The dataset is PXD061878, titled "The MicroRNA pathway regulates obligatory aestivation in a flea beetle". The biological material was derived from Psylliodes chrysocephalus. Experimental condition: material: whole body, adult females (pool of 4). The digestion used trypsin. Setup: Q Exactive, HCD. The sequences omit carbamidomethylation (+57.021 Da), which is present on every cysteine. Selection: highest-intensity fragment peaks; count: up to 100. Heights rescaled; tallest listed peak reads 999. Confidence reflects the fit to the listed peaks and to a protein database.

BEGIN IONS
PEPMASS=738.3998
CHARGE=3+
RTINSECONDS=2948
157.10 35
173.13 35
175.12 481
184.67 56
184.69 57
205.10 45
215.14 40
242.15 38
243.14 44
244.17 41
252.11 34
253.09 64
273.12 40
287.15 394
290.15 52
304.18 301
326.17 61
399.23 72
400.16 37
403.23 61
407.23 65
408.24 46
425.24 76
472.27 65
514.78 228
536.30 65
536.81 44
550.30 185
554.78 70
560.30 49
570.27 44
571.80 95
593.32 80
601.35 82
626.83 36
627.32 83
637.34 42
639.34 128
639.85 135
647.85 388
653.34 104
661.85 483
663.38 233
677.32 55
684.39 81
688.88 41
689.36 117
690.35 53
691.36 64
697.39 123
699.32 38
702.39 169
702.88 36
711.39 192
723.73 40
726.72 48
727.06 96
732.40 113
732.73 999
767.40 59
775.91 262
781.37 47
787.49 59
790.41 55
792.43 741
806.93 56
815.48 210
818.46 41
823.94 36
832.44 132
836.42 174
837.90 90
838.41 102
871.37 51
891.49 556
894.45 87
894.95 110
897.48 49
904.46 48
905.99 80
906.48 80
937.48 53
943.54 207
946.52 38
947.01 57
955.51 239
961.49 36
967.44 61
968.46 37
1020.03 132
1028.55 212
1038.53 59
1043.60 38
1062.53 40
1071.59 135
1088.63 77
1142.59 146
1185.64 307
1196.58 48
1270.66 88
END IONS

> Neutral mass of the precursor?
2212.178 Da [(m/z − 1.00728) × 3].

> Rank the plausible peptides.
  FRPSLTLQQNHVEIFLDR [very strong, 99%]

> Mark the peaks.
175.12: y1
215.14: LT internal
242.15: LQ internal
243.14: EI internal
252.11: NH internal
273.12: y2-NH3
287.15: b2-NH3
290.15: y2
304.18: b2
399.23: b7-H2O²⁺
403.23: y3
408.24: b7²⁺
472.27: b8²⁺
514.78: y8²⁺
536.30: b9²⁺
550.30: y4
571.80: y9²⁺
593.32: b10²⁺
601.35: b5
626.83: y10-H2O²⁺
627.32: y10-NH3²⁺
637.34: y16³⁺
653.34: b11-NH3²⁺
661.85: b11²⁺
663.38: y5
684.39: b6-H2O
702.39: b6
702.88: b12-NH3²⁺
711.39: b12²⁺
732.40: precursor-H2O³⁺
732.73: precursor-NH3³⁺
767.40: b13-NH3²⁺
775.91: b13²⁺
787.49: a7
792.43: y6
806.93: y13²⁺
815.48: b7
823.94: b14-NH3²⁺
832.44: b14²⁺
891.49: y7
897.48: b15-NH3²⁺
905.99: b15²⁺
943.54: b8
946.52: y16-H2O²⁺
947.01: y16-NH3²⁺
955.51: y16²⁺
1020.03: b17²⁺
1028.55: y8
1043.60: a9
1071.59: b9
1142.59: y9
1185.64: b10
1270.66: y10